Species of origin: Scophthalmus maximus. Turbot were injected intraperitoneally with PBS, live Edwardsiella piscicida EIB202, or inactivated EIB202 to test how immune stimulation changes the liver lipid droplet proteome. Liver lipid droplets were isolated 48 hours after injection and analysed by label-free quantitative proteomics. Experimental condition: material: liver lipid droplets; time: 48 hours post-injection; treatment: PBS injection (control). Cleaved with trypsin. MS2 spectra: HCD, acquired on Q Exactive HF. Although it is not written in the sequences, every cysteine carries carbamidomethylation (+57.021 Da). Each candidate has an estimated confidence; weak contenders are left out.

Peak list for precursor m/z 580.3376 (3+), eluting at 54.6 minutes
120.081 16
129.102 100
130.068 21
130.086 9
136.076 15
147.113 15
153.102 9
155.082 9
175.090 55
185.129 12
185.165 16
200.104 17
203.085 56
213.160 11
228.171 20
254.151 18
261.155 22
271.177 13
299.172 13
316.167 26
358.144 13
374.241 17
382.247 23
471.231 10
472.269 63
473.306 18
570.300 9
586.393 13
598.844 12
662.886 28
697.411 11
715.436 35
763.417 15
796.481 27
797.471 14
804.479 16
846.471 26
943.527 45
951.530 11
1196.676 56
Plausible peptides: {"MAIVKPGVPMEIVLNK": 0.99}
Mods: none
Chemical formula: C79H139N19O20S2
Precursor mass error: +1.4 ppm
Share of listed intensity explained: 85%
Cleavages seen: 14 of 15
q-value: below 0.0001
Measured neutral mass: 1737.991 Da
Residues whose order the peaks leave open: P6-G7
Labelled peaks:
120.081 16 ?
129.102 100 y1-H2O+
130.068 21 ?
130.086 9 y1-NH3+
136.076 15 ?
147.113 15 y1+
153.102 9 ?
155.082 9 internal PG
175.090 55 a2+
185.129 12 internal AI
185.165 16 internal IV-CO
200.104 17 ?
203.085 56 b2+
213.160 11 internal IV
228.171 20 internal VK
254.151 18 internal PGV
261.155 22 y2+
271.177 13 ?
299.172 13 ?
316.167 26 b3+
358.144 13 internal PME
374.241 17 y3+
382.247 23 internal VKPG
471.231 10 internal PMEI
472.269 63 y8++
473.306 18 y4+
570.300 9 internal PMEIV
586.393 13 y5+
598.844 12 y11++
662.886 28 y12++
697.411 11 b7+
715.436 35 y6+
763.417 15 ?
796.481 27 b8+
797.471 14 ?
804.479 16 y15++
846.471 26 y7+
943.527 45 y8+
951.530 11 ?
1196.676 56 y11+